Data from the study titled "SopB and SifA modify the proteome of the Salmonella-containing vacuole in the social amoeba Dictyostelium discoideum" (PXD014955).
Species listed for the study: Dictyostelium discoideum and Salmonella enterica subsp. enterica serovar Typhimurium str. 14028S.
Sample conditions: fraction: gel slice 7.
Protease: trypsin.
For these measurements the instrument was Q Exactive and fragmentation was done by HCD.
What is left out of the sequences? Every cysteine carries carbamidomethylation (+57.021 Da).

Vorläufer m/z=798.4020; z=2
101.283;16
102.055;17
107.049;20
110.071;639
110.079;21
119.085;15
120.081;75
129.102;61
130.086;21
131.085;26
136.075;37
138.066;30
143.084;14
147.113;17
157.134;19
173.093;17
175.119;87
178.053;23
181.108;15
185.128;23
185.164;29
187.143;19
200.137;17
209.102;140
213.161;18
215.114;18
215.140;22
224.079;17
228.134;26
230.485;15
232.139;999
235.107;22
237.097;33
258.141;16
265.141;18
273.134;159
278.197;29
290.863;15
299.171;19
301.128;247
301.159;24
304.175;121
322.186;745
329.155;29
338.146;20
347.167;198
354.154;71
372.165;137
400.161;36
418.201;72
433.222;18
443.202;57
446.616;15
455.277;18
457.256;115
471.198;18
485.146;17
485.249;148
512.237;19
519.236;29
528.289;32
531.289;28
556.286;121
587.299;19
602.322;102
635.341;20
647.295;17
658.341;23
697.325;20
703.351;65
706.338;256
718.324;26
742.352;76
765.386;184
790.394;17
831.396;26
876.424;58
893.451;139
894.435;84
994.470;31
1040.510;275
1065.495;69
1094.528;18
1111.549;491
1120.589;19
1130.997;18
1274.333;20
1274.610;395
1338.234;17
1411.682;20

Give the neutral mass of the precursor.
Result 1594.789 Da; calc: (m/z − 1.00728) × 2.

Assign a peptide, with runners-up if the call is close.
{"IAHYAFQYALAN(+0.98)GR": "high"}

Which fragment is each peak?
175.12 [y1+ +R]; 232.14 [y2+ +G]; 347.17 [y3+ +N(+0.98)]; 418.20 [y4+ +A]; 531.29 [y5+ +L]; 602.32 [y6+ +A]; 765.39 [y7+ +Y]; 893.45 [y8+ +Q]; 1040.51 [y9+ +F]; 1111.55 [y10+ +A]; 1274.61 [y11+ +Y]; 1411.68 [y12+ +H]; 706.34 [y12++]; 185.13 [b2+ +IA]; 322.19 [b3+ +H]; 485.25 [b4+ +Y]; 556.29 [b5+ +A]; 703.35 [b6+ +F]; 994.47 [b8+ +QY]; 215.11 [y2-NH3+]; 329.16 [y3-H2O+]; 876.42 [y8-NH3+]; 1094.53 [y10-NH3+]; 304.18 [b3-H2O+]; 157.13 [a2+]; 457.26 [a4+]; 528.29 [a5+]; 181.11 [internal AH-CO]; 209.10 [internal AH]; 235.11 [internal YA]; 273.13 [internal HY-CO]; 301.13 [internal HY]; 372.17 [internal AHY]; 443.20 [internal AHYA]; 519.24 [internal HYAF]; 110.07 [imm H]; 120.08 [imm F]; 136.08 [imm Y]